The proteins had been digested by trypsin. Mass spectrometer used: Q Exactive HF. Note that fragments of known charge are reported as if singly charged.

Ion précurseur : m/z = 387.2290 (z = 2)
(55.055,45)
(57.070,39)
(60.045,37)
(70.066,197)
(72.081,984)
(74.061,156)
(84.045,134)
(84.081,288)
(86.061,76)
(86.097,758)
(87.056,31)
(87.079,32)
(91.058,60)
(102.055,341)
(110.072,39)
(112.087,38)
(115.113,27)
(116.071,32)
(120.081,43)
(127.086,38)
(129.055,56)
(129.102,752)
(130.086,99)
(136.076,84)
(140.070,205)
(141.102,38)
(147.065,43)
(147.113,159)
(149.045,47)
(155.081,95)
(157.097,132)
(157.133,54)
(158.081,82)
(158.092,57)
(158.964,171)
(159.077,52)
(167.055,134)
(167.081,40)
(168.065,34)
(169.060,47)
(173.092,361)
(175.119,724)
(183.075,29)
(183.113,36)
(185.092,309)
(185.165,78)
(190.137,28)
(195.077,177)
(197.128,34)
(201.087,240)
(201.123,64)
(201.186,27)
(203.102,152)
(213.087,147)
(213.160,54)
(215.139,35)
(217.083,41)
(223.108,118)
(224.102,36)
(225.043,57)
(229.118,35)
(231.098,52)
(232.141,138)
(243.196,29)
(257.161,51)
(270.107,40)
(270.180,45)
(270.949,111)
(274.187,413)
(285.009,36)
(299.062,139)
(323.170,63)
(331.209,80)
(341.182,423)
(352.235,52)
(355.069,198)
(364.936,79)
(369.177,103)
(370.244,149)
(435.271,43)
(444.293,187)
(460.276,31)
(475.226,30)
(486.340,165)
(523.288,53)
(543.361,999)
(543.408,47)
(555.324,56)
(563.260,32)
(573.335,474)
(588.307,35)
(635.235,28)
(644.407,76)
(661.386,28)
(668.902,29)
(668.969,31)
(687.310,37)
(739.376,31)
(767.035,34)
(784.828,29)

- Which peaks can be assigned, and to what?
  72.081 (imm V) | 74.061 (imm T) | 84.045 (imm E-H2O) | 86.097 (imm L/I) | 102.055 (a1) | 112.087 (imm R-NH3) | 158.092 (y1-NH3) | 175.119 (y1) | 203.102 (a2) | 213.087 (b2-H2O) | 231.098 (b2) | 257.161 (y2-NH3) | 270.107 (b3-H2O) | 270.180 (internal-GVL) | 274.187 (y2) | 369.177 (b4-H2O) | 370.244 (y3-NH3) | 486.340 (y4) | 543.361 (y5) | 644.407 (y6)

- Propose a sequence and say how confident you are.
  ETGVLVR
Conf.: very strong
Alternatives: nothing close

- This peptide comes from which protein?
  Adenosylhomocysteinase (ahcY1, A0A060HIF9), residues 63 to 69.

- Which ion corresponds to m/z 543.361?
  The peak at m/z 543.361 belongs to y5, i.e. the last 5 residues (GVLVR), charge 1+.

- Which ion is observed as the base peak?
  It is y5 at m/z 543.361: the last 5 residues (GVLVR), charge 1+.